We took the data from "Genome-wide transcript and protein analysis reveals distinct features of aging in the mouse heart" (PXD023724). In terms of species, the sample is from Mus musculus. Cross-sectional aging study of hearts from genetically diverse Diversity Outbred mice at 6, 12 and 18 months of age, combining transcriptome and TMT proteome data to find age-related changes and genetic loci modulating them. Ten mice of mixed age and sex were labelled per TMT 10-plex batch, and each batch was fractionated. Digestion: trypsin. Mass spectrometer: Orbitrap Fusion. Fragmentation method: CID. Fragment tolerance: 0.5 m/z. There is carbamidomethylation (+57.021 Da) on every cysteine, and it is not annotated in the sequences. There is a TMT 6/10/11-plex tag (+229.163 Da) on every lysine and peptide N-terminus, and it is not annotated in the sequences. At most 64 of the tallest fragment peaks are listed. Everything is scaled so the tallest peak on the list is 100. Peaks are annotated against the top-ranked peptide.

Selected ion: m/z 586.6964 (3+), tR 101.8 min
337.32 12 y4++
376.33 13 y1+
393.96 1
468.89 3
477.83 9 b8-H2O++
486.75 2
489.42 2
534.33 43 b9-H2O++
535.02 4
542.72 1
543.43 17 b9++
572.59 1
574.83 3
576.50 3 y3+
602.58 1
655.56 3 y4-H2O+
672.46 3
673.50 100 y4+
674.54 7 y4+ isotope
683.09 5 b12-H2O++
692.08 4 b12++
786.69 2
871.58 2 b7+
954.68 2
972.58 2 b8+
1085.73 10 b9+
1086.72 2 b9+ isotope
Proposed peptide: ASTLPATTLPSLK
Match confidence: very high, 99%
Monoisotopic mass: 1757.0704 Da
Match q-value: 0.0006
Source protein: Nascent polypeptide-associated complex subunit alpha, muscle-specific form (Naca, P70670)
Precursor neutral mass: 1757.067 Da
Stretches of unproven order: A1-T7, S11-L12